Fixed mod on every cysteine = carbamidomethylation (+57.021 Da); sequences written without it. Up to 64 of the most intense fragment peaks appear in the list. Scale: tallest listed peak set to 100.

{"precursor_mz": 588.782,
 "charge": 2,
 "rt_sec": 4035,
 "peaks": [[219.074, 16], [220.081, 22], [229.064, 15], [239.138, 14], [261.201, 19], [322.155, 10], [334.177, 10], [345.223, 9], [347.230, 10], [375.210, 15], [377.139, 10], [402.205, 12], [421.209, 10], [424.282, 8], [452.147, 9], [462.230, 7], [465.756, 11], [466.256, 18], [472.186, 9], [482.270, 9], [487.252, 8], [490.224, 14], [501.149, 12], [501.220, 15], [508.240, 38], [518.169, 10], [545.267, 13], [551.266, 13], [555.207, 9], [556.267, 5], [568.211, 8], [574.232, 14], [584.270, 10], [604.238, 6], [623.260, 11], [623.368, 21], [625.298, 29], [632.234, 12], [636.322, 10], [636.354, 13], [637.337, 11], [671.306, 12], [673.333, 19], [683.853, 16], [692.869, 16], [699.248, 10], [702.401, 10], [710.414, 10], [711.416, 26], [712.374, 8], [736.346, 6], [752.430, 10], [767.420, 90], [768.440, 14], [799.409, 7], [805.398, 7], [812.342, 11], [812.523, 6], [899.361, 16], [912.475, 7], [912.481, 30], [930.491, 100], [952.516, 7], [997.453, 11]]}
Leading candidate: DMYGSYISKL (confidence 99%)
PTMs: none
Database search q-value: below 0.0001
Observed mass: 1175.549 Da
What each peak is: 347.230: y3; 623.368: y5; 710.414: y6; 767.420: y7; 930.491: y8; 465.756: y8 2+; 375.210: y7-H2O 2+; 912.481: y8-H2O; 229.064: b2-H2O; 699.248: b6-H2O; 812.342: b7-H2O; 899.361: b8-H2O; 421.209: internal-GSYI

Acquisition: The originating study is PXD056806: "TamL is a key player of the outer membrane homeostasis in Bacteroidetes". In terms of species, the sample is from Flavobacterium johnsoniae. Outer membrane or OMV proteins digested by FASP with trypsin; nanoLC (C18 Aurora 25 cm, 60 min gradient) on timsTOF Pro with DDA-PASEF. Experimental condition: medium: CYE medium. Enzyme used for proteolysis: trypsin. The measurements were made on timsTOF Pro.